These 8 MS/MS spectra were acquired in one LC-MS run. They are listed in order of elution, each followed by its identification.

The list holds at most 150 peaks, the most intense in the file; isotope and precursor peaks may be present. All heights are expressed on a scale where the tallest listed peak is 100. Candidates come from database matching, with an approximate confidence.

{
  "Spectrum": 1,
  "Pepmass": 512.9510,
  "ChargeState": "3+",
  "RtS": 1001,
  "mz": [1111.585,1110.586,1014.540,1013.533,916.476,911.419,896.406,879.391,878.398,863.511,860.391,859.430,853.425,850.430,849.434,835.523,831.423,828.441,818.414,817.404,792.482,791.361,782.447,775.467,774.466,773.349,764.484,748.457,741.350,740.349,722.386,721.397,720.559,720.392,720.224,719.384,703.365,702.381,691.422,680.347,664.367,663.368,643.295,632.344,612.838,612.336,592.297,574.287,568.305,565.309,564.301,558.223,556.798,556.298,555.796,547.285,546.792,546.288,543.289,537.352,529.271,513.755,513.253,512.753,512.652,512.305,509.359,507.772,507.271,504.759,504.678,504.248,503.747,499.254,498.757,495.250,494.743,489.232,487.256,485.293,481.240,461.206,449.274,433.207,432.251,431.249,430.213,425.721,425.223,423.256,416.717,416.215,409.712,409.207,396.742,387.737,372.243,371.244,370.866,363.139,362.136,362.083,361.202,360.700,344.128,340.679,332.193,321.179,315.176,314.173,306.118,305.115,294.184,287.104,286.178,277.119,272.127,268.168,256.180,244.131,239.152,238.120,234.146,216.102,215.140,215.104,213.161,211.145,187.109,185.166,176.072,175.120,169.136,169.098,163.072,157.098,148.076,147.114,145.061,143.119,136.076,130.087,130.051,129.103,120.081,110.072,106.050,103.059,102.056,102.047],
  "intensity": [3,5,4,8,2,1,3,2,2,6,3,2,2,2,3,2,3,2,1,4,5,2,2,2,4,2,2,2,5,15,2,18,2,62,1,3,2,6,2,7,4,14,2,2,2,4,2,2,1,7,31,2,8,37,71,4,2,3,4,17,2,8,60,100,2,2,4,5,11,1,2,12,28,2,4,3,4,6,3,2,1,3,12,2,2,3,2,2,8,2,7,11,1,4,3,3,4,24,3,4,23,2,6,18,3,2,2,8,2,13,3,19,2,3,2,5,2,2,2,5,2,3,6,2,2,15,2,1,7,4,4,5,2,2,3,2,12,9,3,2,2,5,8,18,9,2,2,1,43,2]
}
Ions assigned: 555.80 (y10^2); 556.30 (y10^2 13C); 371.24 (y3); 215.10 (b2); 314.17 (b3); 507.27 (y9^2); 556.80 (y10^2 13C2); 1013.53 (y9); 187.11 (a2); 680.35 (y6); 507.77 (y9^2 13C); 175.12 (y1); 1110.59 (y10); 817.40 (y7); 1014.54 (y9 13C); 543.29 (y5); 547.29 (y10-NH3^2); 612.34 (y11^2); 498.76 (y9-NH3^2); 409.21 (y7^2); 719.38 (y13^2); 1111.59 (y10 13C); 294.18 (int(PPV)); 110.07 (Imm-H); 256.18 (y2-H2O); 315.18 (b3 13C); 612.84 (y11^2 13C); 340.68 (y6^2); 499.25 (y9-NH3^2 13C); 286.18 (a3); 916.48 (y8); 643.30 (int(PVHHGD)); 409.71 (y7^2 13C); 568.31 (int(PPVHH)); 818.41 (y7 13C)
Sequences that fit:
1. VDVLPPVHHGDPVR [confident, 99%]
Modified residues: none; Calculated mass: 1535.8209 Da; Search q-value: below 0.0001; Protein: Class I SAM-dependent methyltransferase (C3Y92_01055, A0A4P6HJD0)

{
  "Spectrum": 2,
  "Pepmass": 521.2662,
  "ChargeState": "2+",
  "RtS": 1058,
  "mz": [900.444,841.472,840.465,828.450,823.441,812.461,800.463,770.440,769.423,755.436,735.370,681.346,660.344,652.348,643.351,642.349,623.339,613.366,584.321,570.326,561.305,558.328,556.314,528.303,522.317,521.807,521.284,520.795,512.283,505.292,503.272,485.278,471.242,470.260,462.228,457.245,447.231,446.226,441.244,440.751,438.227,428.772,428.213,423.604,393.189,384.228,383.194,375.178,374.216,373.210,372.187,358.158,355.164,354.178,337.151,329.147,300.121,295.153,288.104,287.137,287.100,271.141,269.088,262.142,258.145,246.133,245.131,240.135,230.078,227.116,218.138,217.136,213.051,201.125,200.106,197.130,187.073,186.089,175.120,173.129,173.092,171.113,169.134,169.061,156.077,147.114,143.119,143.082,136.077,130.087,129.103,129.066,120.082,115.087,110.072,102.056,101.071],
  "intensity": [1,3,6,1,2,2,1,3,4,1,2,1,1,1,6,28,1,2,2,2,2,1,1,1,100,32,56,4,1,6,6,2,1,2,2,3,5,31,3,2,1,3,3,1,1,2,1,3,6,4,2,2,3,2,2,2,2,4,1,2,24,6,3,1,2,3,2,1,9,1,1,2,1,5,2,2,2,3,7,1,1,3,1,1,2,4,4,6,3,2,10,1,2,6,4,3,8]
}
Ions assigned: 446.23 (y4); 642.35 (y6); 287.10 (b3); 129.10 (y1-H2O); 230.08 (b2); 643.35 (y6 13C); 447.23 (y4 13C); 147.11 (y1); 269.09 (b3-H2O); 428.21 (y4-H2O); 130.09 (y1-NH3); 812.46 (y8); 300.12 (int(PSD)); 755.44 (y7); 288.10 (b3 13C); 262.14 (y2); 213.05 (b2-NH3)
Sequences that fit:
1. DNGIPVPSDK [confident, 99%]
Modified residues: none; Calculated mass: 1040.5138 Da; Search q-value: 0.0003; Protein: Argininosuccinate synthase (argG, A0A4P6HL81)

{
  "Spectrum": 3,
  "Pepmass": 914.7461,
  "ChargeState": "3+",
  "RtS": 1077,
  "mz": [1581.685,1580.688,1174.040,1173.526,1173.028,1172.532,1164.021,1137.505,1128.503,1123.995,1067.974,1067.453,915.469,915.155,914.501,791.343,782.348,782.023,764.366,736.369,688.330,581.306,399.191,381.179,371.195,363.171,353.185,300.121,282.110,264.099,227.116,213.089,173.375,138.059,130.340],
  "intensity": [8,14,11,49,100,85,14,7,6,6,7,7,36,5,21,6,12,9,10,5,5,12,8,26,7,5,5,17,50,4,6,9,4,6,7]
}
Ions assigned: 1173.03 (y21^2 13C); 1172.53 (y21^2); 282.11 (b3-H2O); 1173.53 (y21^2 13C2); 381.18 (b4-H2O); 300.12 (b3); 1164.02 (y21-NH3^2); 1580.69 (y14); 581.31 (y5); 782.35 (y14-NH3^2); 213.09 (b2); 399.19 (b4); 1581.69 (y14 13C); 371.20 (a4); 1067.45 (y19^2); 227.12 (y2); 1124.00 (y20^2)
Sequences that fit:
1. DPSVPLSAEEHPEDDDQAQTPKEHA [probable, 90%]
Modified residues: none; Calculated mass: 2741.2053 Da; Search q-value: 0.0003; Protein: Transcriptional regulator (C3Y92_19935, A0A4P6HQH7)

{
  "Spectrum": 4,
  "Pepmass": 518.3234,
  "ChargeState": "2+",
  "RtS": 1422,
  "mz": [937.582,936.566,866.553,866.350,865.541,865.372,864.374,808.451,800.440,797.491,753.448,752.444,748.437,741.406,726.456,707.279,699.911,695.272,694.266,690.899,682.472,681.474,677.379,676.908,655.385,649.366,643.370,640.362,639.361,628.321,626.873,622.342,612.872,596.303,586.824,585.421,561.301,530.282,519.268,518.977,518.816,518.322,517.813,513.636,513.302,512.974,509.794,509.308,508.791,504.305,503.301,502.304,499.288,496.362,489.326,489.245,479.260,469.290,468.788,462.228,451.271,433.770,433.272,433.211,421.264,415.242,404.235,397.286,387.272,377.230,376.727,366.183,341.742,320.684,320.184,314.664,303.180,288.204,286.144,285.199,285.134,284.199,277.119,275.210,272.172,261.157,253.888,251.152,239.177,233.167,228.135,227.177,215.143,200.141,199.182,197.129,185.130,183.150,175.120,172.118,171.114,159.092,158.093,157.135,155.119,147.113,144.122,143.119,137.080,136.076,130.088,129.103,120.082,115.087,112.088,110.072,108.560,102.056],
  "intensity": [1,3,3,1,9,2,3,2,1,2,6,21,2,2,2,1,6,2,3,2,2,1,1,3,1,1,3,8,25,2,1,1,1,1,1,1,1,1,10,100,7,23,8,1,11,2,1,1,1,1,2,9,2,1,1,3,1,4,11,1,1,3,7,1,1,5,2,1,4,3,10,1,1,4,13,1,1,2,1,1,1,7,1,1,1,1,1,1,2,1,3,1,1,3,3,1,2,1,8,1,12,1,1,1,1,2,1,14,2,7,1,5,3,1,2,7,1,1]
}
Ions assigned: 639.36 (y5); 518.32 (prec^2); 752.44 (y6); 143.12 (a2); 320.18 (y5^2); 171.11 (b2); 468.79 (y8^2); 376.73 (y6^2); 502.30 (y4); 175.12 (y1); 640.36 (y5 13C); 284.20 (b3); 110.07 (Imm-H); 433.27 (y7^2); 753.45 (y6 13C); 387.27 (y3); 469.29 (y8^2 13C); 320.68 (y5^2 13C); 377.23 (y6^2 13C); 199.18 (int(IL-CO)); 936.57 (y8); 433.77 (y7^2 13C); 185.13 (int(AI)); 112.09 (Imm-R-NH3); 157.14 (int(AI-CO)); 158.09 (y1-NH3); 227.18 (int(IL)); 622.34 (y5-NH3); 251.15 (int(LH)); 144.12 (a2 13C); 649.37 (b6); 172.12 (b2 13C); 397.29 (b4)
Sequences that fit:
1. VAILHDIVR [probable, 95%]
Modified residues: none; Calculated mass: 1034.6237 Da; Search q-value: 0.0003; Protein: PD-(D/E)XK nuclease family protein (C3Y92_04905, A0A4P6HJ60)
Probably mixed in: RLLITEALRGEGAR, 3+, precursor 518.98. Ions: 303.18 (y3); 489.25 (y5); 496.36 (b4); 726.46 (b6); 797.49 (b7)

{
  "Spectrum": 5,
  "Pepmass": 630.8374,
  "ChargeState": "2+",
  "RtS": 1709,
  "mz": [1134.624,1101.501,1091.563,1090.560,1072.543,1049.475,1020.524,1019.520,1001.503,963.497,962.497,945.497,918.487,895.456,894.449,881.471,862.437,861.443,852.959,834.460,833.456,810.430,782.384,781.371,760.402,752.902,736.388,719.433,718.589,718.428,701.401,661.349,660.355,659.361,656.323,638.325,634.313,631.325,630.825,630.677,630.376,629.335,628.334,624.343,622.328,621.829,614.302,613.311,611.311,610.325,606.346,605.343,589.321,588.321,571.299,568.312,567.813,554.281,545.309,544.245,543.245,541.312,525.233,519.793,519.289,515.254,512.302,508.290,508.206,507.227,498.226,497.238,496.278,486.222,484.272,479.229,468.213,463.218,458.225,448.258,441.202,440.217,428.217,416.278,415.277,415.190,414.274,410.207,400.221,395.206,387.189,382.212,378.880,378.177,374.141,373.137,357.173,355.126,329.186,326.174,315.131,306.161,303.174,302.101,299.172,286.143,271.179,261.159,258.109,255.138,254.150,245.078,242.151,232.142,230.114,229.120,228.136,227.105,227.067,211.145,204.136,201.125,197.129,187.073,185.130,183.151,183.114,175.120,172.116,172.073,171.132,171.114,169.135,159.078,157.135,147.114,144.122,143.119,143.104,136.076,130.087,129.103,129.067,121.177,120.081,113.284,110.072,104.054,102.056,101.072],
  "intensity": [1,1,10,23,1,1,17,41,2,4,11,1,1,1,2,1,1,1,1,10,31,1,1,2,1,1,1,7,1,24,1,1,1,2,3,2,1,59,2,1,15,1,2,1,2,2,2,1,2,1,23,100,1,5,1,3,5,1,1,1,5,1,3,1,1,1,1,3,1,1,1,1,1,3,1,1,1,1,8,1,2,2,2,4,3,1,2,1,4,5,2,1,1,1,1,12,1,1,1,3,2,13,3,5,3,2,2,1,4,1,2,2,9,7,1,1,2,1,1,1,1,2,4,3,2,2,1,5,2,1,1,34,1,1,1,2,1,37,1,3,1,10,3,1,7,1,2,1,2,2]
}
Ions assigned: 605.34 (y5); 1019.52 (y9); 143.12 (a2); 171.11 (b2); 833.46 (y7); 718.43 (y6); 606.35 (y5 13C); 1090.56 (y10); 1020.52 (y9 13C); 373.14 (int(AGED)); 962.50 (y8); 1091.56 (y10 13C); 834.46 (y7 13C); 242.15 (b3); 232.14 (y2); 719.43 (y6 13C); 543.25 (b6); 302.10 (int(GED)); 395.21 (y3); 588.32 (y5-NH3); 175.12 (y1); 258.11 (int(AGE)); 400.22 (a5); 963.50 (y8 13C); 129.07 (int(AG)); 187.07 (int(GE)); 525.23 (b6-H2O); 136.08 (Imm-Y); 508.29 (y4); 299.17 (b4); 656.32 (b7); 326.17 (int(DIP)); 628.33 (a7); 245.08 (int(ED)); 102.06 (Imm-E); 201.13 (int(DI-CO)); 621.83 (prec-H2O^2); 428.22 (b5); 172.12 (b2 13C); 185.13 (int(LA)); 271.18 (a4); 101.07 (int(AG-CO)); 622.33 (prec-H2O^2 13C); 183.15 (int(IP-CO)); 1001.50 (y9-H2O); 378.18 (y3-NH3); 211.15 (int(IP)); 410.21 (b5-H2O); 157.14 (int(LA-CO)); 159.08 (int(GE-CO)); 374.14 (int(AGED) 13C); 144.12 (a2 13C); 701.40 (y6-NH3); 229.12 (int(DI)); 589.32 (y5-NH3 13C); 544.25 (b6 13C); 629.34 (a7 13C); 1072.54 (y10-H2O); 227.07 (int(ED-H2O))
Sequences that fit:
1. GLAGEDIPLYGR [confident, 99%]
Modified residues: none; Calculated mass: 1259.6510 Da; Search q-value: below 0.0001; Protein: Two-component system response regulator (C3Y92_15415, A0A4P6HS41)

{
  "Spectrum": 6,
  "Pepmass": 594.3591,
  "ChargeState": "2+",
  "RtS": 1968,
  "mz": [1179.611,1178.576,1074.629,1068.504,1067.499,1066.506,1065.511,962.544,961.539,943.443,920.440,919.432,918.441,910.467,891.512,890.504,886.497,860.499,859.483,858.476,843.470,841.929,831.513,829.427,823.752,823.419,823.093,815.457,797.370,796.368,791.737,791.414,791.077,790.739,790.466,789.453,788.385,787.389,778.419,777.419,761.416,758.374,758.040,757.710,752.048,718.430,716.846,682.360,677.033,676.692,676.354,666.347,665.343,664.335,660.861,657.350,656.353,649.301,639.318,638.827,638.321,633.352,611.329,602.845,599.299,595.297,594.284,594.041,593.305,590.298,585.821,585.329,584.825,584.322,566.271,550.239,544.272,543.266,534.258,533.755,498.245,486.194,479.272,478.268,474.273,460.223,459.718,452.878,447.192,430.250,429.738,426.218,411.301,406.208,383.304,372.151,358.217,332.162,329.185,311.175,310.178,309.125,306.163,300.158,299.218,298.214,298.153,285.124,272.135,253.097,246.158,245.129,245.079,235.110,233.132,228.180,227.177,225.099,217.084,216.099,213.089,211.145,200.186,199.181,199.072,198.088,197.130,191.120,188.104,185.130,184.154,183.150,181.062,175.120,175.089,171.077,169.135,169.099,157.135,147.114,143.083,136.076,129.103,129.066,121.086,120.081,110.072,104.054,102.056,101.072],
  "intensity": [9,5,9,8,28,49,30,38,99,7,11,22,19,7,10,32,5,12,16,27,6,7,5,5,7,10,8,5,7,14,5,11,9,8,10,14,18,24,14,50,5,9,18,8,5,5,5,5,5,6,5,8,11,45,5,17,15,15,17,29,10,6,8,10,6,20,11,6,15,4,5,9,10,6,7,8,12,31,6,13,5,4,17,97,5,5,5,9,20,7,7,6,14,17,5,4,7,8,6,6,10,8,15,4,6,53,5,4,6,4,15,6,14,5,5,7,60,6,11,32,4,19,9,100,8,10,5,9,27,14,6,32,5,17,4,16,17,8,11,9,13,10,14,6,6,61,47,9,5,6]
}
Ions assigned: 199.18 (a2); 961.54 (y9); 478.27 (y4); 227.18 (b2); 298.21 (b3); 777.42 (y7); 664.34 (y6); 962.54 (y9 13C); 890.50 (y8); 447.19 (int(DPAY)); 479.27 (y4 13C); 129.10 (y1-H2O); 778.42 (y7 13C); 411.30 (b4); 665.34 (y6 13C); 891.51 (y8 13C); 310.18 (y2); 136.08 (Imm-Y); 1074.63 (y10); 200.19 (a2 13C); 147.11 (y1); 332.16 (int(PAY)); 666.35 (y6 13C2); 228.18 (b2 13C); 299.22 (b3 13C); 383.30 (a4); 300.16 (int(LAD))
Sequences that fit:
1. IIALLADPAYK [confident, 99%]
Modified residues: none; Calculated mass: 1186.6962 Da; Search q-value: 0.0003; Protein: Toluene tolerance protein (C3Y92_11065, A0A4P6HKH8)
Probably mixed in: NTSSNPIFMMIHSGSR, 3+, precursor 593.62. Ions: 175.12 (y1); 216.10 (b2); 406.21 (y4); 543.27 (y5); 656.35 (y6); 787.39 (y7); 918.44 (y8); 1065.51 (y9)

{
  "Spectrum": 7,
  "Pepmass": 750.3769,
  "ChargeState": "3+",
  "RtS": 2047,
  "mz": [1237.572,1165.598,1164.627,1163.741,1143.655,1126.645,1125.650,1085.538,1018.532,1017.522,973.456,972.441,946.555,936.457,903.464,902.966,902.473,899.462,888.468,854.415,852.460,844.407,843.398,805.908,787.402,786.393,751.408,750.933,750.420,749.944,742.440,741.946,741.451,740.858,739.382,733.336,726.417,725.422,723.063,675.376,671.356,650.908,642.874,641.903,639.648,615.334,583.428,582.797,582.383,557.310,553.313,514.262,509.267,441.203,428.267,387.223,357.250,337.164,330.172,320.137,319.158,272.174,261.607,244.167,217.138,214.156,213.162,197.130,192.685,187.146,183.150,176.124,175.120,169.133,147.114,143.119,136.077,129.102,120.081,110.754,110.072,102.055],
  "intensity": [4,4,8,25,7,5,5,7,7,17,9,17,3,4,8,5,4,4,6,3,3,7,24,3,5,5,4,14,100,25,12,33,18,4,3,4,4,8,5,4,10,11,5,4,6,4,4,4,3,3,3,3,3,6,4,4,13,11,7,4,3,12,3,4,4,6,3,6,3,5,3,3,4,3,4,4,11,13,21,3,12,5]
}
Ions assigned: 843.40 (y9); 120.08 (Imm-F); 1017.52 (b9); 972.44 (y10); 272.17 (y2); 136.08 (Imm-Y); 671.36 (y7); 725.42 (b7); 1018.53 (b9 13C); 1085.54 (y11); 844.41 (y9 13C); 888.47 (b8); 786.39 (y8); 102.06 (Imm-E); 787.40 (y8 13C); 175.12 (y1); 387.22 (b3); 428.27 (y4); 582.80 (b10^2); 509.27 (b9^2); 557.31 (y5)
Sequences that fit:
1. VMRPGLAYEFLEGDGGEGVPR [confident, 99%]
Modified residues: none; Calculated mass: 2248.0947 Da; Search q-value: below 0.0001; Protein: NAD(P)H dehydrogenase (C3Y92_12210, A0A4V0YQY7)

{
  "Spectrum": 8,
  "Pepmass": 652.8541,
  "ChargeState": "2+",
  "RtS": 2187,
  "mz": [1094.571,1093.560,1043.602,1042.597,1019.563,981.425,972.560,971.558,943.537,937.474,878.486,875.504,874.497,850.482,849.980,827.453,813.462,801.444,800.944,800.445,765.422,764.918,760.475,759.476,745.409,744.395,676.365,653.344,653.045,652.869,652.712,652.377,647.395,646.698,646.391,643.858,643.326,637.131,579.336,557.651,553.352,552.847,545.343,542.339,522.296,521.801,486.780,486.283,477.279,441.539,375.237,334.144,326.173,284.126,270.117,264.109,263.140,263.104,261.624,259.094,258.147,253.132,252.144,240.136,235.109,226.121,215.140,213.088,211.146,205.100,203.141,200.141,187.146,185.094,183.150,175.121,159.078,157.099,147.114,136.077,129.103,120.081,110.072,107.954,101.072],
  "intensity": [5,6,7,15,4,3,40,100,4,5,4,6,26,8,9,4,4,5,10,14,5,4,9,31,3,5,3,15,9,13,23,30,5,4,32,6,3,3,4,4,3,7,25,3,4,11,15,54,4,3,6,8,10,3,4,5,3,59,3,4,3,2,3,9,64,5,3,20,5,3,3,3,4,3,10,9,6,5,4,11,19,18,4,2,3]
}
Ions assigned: 971.56 (y9); 235.11 (a2); 263.10 (b2); 486.28 (y9^2); 972.56 (y9 13C); 646.39 (y6); 759.48 (y7); 874.50 (y8); 545.34 (y5); 213.09 (int(PD)); 120.08 (Imm-F); 1042.60 (y10); 486.78 (y9^2 13C); 521.80 (y10^2); 326.17 (int(PDL)); 240.14 (int(GIS-H2O)); 175.12 (y1); 760.48 (y7 13C); 334.14 (b3); 1043.60 (y10 13C); 375.24 (y3); 159.08 (int(TG)); 875.50 (y8 13C); 647.40 (y6 13C); 264.11 (b2 13C); 187.15 (int(LT-CO)); 477.28 (y9-H2O^2); 215.14 (int(LT)); 284.13 (int(APD)); 185.09 (int(PD-CO)); 258.15 (int(GIS))
Sequences that fit:
1. DFAPDLTGISLR [confident, 99%]
Modified residues: none; Calculated mass: 1303.6772 Da; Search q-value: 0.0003; Protein: B12-binding domain-containing radical SAM protein (C3Y92_18875, A0A4P6I565)

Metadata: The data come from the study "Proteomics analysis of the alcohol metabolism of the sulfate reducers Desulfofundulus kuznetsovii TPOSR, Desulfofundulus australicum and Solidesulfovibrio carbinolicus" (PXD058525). The sample: material: cells; genotype: wild type; treatment: electron donor: methanol; dose: 20 mM; medium: sulfate basal medium with cobalt and vitamin B12; time: mid-exponential phase. Proteins were cut into peptides with trypsin. MS2 spectra: HCD, acquired on Orbitrap Exploris 480.